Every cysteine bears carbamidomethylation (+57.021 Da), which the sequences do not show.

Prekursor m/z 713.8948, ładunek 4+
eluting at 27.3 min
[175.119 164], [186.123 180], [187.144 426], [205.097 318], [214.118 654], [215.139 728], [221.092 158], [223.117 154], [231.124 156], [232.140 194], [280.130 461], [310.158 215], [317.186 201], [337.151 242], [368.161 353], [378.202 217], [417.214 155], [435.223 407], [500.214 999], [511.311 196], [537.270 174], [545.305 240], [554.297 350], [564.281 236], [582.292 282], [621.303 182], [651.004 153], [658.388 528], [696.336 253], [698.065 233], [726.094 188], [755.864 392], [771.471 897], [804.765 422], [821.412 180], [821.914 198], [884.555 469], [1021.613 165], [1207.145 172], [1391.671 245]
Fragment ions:
- 175.119: y1
- 186.123: a2
- 214.118: b2
- 232.140: y2
- 511.311: y9++
- 545.305: y5
- 658.388: y6
- 771.471: y7
- 804.765: y21+++
- 884.555: y8
- 1021.613: y9
Possible identities:
1. VNVKPQVDRYTMQSGKHIILLAEGR	0.90
Mods: none
Theoretical neutral mass: 2851.5491 Da
Precursor error: +0.4 ppm
Explained intensity: 33%
Backbone bonds with an ion: 9 of 24
Protein: Adenosylhomocysteinase (Ahcy, Q27580)
Stretches of unproven order: V1-N2, V3-K4, P5-K16, L21-E23

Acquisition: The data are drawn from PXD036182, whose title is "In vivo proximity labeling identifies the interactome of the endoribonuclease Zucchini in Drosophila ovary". Derived from Drosophila melanogaster. Experimental condition: material: ovary; genotype: transgenic Zucchini-TurboID; treatment: bait: Zucchini-TurboID; extract: streptavidin-enriched biotinylated peptides. The protein sample was treated with trypsin for digestion. Mass spectrometer Orbitrap Eclipse, fragmentation HCD.